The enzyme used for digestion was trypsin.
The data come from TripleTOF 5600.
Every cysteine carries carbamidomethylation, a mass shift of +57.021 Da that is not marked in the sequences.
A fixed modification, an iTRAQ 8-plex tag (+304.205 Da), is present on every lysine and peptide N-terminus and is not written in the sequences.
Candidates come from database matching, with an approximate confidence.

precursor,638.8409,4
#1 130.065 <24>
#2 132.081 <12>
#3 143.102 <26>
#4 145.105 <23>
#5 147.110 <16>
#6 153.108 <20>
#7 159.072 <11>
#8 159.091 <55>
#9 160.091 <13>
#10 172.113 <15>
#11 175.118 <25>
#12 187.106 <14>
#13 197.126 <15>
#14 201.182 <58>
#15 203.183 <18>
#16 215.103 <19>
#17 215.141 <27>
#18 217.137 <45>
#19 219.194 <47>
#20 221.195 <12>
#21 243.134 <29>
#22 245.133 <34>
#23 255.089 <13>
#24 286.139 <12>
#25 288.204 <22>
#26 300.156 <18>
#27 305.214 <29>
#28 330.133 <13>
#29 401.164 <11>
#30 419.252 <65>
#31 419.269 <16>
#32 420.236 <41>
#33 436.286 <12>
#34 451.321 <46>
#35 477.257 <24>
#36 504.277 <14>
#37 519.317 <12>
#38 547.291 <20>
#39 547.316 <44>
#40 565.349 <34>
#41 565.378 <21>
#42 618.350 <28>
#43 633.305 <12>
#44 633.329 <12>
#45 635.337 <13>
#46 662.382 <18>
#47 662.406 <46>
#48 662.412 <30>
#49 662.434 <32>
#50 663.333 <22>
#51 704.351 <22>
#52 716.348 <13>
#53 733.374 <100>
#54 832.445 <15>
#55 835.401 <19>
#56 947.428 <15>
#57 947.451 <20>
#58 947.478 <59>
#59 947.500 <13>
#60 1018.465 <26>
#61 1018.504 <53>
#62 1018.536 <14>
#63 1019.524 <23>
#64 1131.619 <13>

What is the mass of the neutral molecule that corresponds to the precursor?
First m/z − 1.00728, then × 4: 2551.334 Da.

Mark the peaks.
733.374 b4, 419.252 b1, 947.478 b6, 1018.504 b7, 451.321 y1, 547.316 b2, 662.412 y3, 305.214 intact tag, 618.350 b3, 300.156 DAI internal, 832.445 b5, 716.348 b4-NH3, 519.317 a2, 286.139 ADV internal, 401.164 ADVD internal

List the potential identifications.
NQADVDAIMLEIDGTPNK 99%

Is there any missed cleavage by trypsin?
Count: 0.

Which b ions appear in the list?
b1, b2, b3, b4, b5, b6 and b7.